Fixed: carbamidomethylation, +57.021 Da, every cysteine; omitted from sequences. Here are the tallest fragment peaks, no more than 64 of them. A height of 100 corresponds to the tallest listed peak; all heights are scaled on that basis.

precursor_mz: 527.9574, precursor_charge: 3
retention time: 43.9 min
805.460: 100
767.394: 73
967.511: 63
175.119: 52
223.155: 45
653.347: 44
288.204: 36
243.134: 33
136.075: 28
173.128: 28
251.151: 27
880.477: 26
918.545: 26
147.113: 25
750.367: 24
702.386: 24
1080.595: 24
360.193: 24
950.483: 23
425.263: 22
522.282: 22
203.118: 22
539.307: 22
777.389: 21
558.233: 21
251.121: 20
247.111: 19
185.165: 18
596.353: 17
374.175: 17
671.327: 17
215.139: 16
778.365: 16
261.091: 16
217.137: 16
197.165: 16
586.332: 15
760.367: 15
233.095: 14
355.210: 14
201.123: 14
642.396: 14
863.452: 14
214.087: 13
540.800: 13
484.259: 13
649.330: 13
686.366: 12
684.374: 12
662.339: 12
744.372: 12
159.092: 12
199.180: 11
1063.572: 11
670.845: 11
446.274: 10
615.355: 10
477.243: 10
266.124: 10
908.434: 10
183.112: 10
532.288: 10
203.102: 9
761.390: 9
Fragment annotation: 175.119 is y1 +R, 288.204 is y2 +L, 425.263 is y3 +H, 539.307 is y4 +N, 653.347 is y5 +N, 767.394 is y6 +N, 880.477 is y7 +L, 967.511 is y8 +S, 484.259 is y8++, 1080.595 is y9 +L, 540.800 is y9++, 670.845 is y11++ +EM, 615.355 is b5, 702.386 is b6 +S, 522.282 is b9++ +LNN, 750.367 is y6-NH3, 863.452 is y7-NH3, 950.483 is y8-NH3, 1063.572 is y9-NH3, 532.288 is y9-NH3++, 684.374 is b6-H2O, 173.128 is internal LS-CO, 183.112 is internal LS-H2O, 201.123 is internal LS, 215.139 is internal LE-CO, 223.155 is internal HL-CO, 233.095 is internal EM-CO, 243.134 is internal LE, 251.151 is internal HL, 261.091 is internal EM, 374.175 is internal LEM
Best candidate: KLEMLSLNNNHLR, confident, 99%
Modifications: none; Error: +3.0 ppm; Intensity explained: 56%; Cleavages seen: 10 of 12; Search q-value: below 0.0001; Species: Zalophus californianus; Observed mass: 1580.850 Da; Order not shown by the fragments: K1-L2, E3-M4

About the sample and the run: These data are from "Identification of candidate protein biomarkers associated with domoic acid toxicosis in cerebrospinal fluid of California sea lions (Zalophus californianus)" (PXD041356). Organism(s): Zalophus californianus. Sample details: material: cerebrospinal fluid; setting: stranded animals in rehabilitation, collected post-mortem. Digested with trypsin. MS used: Orbitrap Fusion Lumos.